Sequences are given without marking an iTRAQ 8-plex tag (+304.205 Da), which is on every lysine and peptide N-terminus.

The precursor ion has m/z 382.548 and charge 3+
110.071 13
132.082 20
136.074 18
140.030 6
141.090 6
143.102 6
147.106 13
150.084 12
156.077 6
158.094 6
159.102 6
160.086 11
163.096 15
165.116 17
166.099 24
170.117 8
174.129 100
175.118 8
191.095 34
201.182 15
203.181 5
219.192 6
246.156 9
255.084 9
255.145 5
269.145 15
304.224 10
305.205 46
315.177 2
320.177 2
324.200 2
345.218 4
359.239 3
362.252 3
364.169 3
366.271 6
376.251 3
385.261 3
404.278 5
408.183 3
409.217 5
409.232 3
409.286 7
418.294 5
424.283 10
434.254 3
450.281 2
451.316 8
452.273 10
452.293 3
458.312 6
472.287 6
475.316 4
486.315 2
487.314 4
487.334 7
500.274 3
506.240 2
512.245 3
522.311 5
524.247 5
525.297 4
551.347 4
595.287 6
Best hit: FVADYAR
Confidence: 90%
Other possibilities: nothing close
Modifications: only the fixed ones; Theoretical neutral mass: 1144.6184 Da; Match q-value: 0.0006; Order not fixed by the main ion series: none
Interpreted peaks: 175.118 y1, 246.156 y2, 409.217 y3, 524.247 y4, 595.287 y5, 452.273 b1, 551.347 b2, 158.094 y1-NH3, 506.240 y4-H2O, 424.283 a1, 136.074 imm Y

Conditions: Sample source (organism): Thermococcus eurythermalis. Sample conditions: strain: A501; material: cells; medium: Thermococcales rich medium; genome: CP008887-CP008888. Protease: trypsin. Which instrument? TripleTOF 5600.